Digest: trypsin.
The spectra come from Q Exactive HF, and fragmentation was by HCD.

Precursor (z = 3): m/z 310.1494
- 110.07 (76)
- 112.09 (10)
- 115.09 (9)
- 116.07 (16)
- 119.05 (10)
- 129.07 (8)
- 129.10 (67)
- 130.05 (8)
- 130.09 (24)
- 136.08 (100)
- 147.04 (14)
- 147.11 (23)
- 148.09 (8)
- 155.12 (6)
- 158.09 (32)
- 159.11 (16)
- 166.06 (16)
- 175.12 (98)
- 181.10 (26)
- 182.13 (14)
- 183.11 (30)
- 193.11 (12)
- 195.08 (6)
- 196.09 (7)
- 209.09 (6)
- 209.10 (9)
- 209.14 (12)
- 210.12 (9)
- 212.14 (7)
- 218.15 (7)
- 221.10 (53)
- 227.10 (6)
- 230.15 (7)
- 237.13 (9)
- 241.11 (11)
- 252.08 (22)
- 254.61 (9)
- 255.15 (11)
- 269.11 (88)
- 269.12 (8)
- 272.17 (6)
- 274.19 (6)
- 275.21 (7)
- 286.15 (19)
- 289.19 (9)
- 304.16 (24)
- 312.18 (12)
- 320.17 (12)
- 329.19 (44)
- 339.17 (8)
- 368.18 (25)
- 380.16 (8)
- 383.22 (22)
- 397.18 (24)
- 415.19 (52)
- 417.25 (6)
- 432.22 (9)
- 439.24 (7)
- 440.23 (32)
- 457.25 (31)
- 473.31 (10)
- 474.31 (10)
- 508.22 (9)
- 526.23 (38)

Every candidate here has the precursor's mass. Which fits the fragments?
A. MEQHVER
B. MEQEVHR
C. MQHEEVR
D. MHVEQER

Answer: D

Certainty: probable
Labelled peaks: y1+ (175.12), y2+ (304.16), y3+ (432.22), b2+ (269.11), b3+ (368.18), y1-NH3+ (158.09), y2-H2O+ (286.15), y3-NH3+ (415.19), a2+ (241.11), Imm-H (110.07), Imm-R-NH3 (112.09)